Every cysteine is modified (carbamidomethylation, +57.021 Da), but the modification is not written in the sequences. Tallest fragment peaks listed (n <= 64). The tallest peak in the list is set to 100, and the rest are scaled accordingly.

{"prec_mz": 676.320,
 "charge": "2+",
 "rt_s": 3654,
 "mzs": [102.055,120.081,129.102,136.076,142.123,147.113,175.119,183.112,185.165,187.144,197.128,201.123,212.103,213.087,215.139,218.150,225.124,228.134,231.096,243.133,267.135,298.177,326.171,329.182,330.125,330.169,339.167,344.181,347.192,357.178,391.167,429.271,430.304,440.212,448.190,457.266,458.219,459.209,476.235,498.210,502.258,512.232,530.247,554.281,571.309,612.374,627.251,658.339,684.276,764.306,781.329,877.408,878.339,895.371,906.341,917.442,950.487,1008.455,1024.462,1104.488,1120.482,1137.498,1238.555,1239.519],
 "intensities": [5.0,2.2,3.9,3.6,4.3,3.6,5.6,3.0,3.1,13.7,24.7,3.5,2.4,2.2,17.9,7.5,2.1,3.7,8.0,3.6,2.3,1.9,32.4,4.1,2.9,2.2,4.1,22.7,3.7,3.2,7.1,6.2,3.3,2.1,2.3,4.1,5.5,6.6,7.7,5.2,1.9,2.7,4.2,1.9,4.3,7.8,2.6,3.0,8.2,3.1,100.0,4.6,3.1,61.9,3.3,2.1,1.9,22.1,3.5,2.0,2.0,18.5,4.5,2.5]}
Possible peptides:
- LTEINPGECYR - 99%
Mods: only the fixed ones
Elemental formula: C57H90N16O20S
Calculated monoisotopic mass: 1350.6238 Da
Intensity explained: 78%
Order taken from the database: C9-Y10
Peak annotations: 102.055 imm. E | 136.076 imm. Y | 175.119 y1+ | 187.144 a2+ | 197.128 b2-H2O+ | 212.103 internal NP | 213.087 internal TE-H2O | 215.139 b2+ | 225.124 internal EI-H2O | 228.134 internal IN | 231.096 internal TE | 243.133 internal EI | 326.171 b3-H2O+ | 339.167 internal EIN-H2O | 344.181 b3+ | 357.178 internal EIN | 391.167 y6++ | 429.271 a4+ | 448.190 y7++ | 457.266 b4+ | 498.210 y3+ | 554.281 b5-NH3+ | 571.309 b5+ | 627.251 y4+ | 684.276 y5+ | 764.306 y6-NH3+ | 781.329 y6+ | 878.339 y7-NH3+ | 895.371 y7+ | 1008.455 y8+ | 1137.498 y9+ | 1238.555 y10+

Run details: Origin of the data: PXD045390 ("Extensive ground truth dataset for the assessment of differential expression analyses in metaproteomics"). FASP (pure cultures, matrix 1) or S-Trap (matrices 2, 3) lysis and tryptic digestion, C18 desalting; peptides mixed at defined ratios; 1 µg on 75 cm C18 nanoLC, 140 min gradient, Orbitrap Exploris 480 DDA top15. The digestion used trypsin. For these measurements the instrument was Orbitrap Exploris 480 and fragmentation was done by HCD.